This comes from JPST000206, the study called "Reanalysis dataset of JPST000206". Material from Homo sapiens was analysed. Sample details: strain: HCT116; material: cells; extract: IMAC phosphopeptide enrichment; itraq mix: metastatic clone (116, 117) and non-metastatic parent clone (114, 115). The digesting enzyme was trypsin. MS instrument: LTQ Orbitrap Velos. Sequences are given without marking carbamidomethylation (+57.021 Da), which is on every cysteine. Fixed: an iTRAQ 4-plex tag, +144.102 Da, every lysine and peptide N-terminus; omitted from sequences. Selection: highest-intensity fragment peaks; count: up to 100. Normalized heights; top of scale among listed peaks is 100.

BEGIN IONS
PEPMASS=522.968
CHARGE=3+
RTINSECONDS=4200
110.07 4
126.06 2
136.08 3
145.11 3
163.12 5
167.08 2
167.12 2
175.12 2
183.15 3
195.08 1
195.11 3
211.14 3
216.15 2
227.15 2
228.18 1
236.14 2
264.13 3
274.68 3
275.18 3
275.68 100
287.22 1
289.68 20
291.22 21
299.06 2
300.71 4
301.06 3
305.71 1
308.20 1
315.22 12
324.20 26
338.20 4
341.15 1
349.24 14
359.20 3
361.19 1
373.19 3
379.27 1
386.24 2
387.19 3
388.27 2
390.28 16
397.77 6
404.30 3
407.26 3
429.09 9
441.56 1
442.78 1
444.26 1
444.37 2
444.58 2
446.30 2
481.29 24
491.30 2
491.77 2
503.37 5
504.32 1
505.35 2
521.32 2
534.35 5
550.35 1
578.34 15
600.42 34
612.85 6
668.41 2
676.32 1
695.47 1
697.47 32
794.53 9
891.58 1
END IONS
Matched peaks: 291.22 is y1, 390.28 is y2, 503.37 is y3, 600.42 is y4, 300.71 is y4++, 697.47 is y5, 349.24 is y5++, 794.53 is y6, 397.77 is y6++, 891.58 is y7, 446.30 is y7++, 216.15 is b1, 315.22 is b2, 676.32 is b5, 481.29 is b4-H3PO4, 578.34 is b5-H3PO4, 287.22 is a2, 167.12 is internal PP-CO, 183.15 is internal PI-CO, 195.11 is internal PP, 211.14 is internal PI, 308.20 is internal PPI, 407.26 is internal PPIV, 504.32 is internal PPPIV, 145.11 is tag ion
Candidate sequences:
- AVPS(ph)PPPPPIVK [99%]
Modified residues: phosphorylation on S4 | Monoisotopic mass: 1565.8826 Da | Matched intensity: 47% | Cleavages seen: 9 of 11 | Protein match: Unconventional myosin-XVB (MYO15B, Q96JP2) | Protein positions: 2081-2092 | Taxon: Homo sapiens | Observed mass: 1565.882 Da